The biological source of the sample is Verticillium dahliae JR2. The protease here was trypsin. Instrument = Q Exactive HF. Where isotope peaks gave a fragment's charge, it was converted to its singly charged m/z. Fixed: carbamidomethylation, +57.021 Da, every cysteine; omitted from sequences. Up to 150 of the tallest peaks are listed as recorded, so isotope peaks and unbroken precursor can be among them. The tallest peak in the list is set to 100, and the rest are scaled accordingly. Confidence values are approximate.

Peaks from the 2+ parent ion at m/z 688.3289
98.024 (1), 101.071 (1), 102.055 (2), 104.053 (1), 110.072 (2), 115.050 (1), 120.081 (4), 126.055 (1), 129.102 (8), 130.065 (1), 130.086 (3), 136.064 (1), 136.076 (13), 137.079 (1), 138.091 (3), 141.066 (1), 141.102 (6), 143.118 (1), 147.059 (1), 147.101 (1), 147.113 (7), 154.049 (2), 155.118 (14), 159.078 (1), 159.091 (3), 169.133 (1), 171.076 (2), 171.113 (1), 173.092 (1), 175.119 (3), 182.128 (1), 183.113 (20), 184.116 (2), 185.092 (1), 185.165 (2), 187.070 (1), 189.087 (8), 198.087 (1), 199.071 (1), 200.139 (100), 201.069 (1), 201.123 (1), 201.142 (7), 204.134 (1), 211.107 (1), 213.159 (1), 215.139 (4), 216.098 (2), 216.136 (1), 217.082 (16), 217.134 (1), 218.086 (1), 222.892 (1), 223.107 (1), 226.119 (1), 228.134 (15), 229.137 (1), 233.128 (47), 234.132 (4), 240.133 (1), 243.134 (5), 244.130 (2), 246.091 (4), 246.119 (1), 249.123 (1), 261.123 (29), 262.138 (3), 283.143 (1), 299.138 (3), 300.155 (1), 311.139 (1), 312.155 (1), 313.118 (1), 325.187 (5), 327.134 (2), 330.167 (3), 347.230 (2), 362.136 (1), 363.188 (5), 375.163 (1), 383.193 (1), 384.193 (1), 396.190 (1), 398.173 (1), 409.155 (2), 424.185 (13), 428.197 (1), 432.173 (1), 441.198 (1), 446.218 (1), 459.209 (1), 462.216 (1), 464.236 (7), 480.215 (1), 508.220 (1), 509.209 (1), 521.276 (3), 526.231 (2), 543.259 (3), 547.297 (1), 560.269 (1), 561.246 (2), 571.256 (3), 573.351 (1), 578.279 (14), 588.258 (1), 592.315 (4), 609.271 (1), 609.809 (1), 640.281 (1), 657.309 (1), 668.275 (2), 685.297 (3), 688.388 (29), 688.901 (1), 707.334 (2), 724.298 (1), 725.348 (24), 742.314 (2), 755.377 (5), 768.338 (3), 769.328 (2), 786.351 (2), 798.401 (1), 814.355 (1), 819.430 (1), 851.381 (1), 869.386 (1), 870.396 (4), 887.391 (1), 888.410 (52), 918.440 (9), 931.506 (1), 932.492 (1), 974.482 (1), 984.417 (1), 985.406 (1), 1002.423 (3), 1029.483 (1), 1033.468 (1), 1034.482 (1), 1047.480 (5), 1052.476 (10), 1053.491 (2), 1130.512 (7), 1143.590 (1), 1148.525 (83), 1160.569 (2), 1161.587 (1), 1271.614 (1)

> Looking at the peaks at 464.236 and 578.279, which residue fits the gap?
Observed 114.043, residue mass 114.043, matched to asparagine (N).

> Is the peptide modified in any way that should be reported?
No modifications to list.

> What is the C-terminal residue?
The residue is lysine (K).

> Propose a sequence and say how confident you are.
NLPYYFNTTDK
P(correct): 99%
Other contenders: none found

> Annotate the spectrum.
y1 = 147.113 | y2 = 262.138 | y3 = 363.188 | y4 = 464.236 | y5 = 578.279 | y6 = 725.348 | y7 = 888.410 | y9 = 1148.525 | b2 = 228.134 | b3 = 325.187 | y1-H2O = 129.102 | y1-NH3 = 130.086 | y2-H2O = 244.130 | y5-H2O = 560.269 | y5-NH3 = 561.246 | y6-H2O = 707.334 | y7-H2O = 870.396 | y8-H2O = 1033.468 | y9-H2O = 1130.512 | b2-NH3 = 211.107 | a2 = 200.139 | internal TD-CO = 189.087 | internal NT-H2O = 198.087 | internal TD-H2O = 199.071 | internal NT = 216.098 | internal TD = 217.082 | internal PY-CO = 233.128 | internal PY = 261.123 | internal YF-CO = 283.143 | internal YY-CO = 299.138 | internal YF = 311.139 | internal YY = 327.134 | internal PYY = 424.185 | internal NTTD = 432.173 | internal YFNT = 526.231 | internal PYYF = 571.256 | internal PYYFN = 685.297 | internal PYYFNT = 786.351 | imm. F = 120.081 | imm. Y = 136.076 | imm. Y M+1 = 137.079 | a2 M+1 = 201.142 | internal TD M+1 = 218.086 | b2 M+1 = 229.137 | internal PY-CO M+1 = 234.132

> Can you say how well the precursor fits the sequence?
Expected m/z 688.3301; deviation -1.7 ppm.

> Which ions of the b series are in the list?
b2 and b3.

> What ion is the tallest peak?
mz=200.139; ion=a2; description=the first 2 residues (NL), charge 1+, minus CO